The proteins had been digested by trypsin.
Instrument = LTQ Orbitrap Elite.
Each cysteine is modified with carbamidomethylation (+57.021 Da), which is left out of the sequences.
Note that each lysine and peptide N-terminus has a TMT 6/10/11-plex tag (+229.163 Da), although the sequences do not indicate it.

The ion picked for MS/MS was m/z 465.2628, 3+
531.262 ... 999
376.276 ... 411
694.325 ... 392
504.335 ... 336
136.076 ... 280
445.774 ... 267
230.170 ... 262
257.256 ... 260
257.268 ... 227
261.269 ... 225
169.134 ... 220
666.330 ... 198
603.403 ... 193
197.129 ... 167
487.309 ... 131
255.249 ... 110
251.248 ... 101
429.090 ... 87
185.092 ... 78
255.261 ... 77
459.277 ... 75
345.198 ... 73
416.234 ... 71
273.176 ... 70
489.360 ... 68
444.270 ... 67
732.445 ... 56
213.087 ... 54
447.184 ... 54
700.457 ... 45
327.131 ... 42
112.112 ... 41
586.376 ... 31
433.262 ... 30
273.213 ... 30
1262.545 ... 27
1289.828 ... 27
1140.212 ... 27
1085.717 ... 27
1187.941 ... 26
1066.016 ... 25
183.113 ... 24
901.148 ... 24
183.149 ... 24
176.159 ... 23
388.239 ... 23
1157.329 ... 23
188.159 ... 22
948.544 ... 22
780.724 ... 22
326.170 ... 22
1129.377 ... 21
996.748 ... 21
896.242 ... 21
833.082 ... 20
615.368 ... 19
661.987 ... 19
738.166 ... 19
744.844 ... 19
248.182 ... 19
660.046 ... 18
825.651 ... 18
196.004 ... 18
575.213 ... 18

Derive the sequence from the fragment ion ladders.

With m/z 465.2628 and charge 3+, the precursor has a neutral mass of 1392.767 Da.

Starting from water plus a proton (19.018), the y series reads from the C-terminus:
y1 376.276: +357.258 = K(+229.16)
y2 504.335: +128.059 = Q
y3 603.403: +99.068 = V
y4 700.457: +97.054 = P
Remainder from the last y ion to MH+: 693.32 = a gap that this step does not resolve

b-ion ladder, read starting at the N-terminus, from a single proton (1.007):
b1 345.198: +344.191 = D with the terminal +229.16
b2 416.234: +71.036 = A
b3 531.262: +115.028 = D
b4 694.325: +163.063 = Y

So the match is DADYPVQK, and its mass works out to 1392.765 Da.

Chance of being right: 0.99
Annotation:
| m/z | ion |
|---|---|
| 136.076 | Imm-Y |
| 169.134 | PV-CO internal |
| 197.129 | PV internal |
| 230.170 | tag ion |
| 345.198 | b1 |
| 376.276 | y1 |
| 388.239 | a2 |
| 416.234 | b2 |
| 487.309 | y2-NH3 |
| 504.335 | y2 |
| 531.262 | b3 |
| 586.376 | y3-NH3 |
| 603.403 | y3 |
| 666.330 | a4 |
| 694.325 | b4 |
| 700.457 | y4 |